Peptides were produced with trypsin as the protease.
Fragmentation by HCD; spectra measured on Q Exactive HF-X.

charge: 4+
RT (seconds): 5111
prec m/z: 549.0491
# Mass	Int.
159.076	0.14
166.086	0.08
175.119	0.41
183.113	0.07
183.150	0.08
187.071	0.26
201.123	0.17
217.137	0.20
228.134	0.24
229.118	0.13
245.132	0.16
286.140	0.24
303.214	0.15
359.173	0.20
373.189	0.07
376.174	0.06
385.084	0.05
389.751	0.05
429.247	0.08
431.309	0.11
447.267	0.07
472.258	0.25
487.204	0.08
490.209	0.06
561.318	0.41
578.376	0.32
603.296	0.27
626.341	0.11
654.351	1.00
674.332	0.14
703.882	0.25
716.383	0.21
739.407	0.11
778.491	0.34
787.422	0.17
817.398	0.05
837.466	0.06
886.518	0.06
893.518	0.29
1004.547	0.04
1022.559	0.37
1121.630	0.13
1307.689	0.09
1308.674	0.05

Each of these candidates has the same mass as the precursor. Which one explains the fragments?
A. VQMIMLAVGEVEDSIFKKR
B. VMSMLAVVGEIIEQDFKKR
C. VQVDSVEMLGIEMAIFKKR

A; VQMIMLAVGEVEDSIFKKR. Ion types: b and y; matched: 21 for A, 4 for B and 6 for C.

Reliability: 99%
Ions assigned: y1 175.119 | y2 303.214 | y3 431.309 | y4 578.376 | y6 778.491 | y6^2 389.751 | y7 893.518 | y7^2 447.267 | y8 1022.559 | y9 1121.630 | y9^2 561.318 | y11 1307.689 | y11^2 654.351 | y12^2 703.882 | y13^2 739.407 | b2 228.134 | b3 359.173 | b4 472.258 | b5 603.296 | b6 716.383 | b7 787.422 | y8-18 1004.547 | int. GE-28 159.076 | int. SI-18 183.113 | int. GE 187.071 | int. SI 201.123 | int. MI-28 217.137 | int. EV 229.118 | int. MI 245.132 | int. VGE 286.140 | int. QMI 373.189 | int. MIM 376.174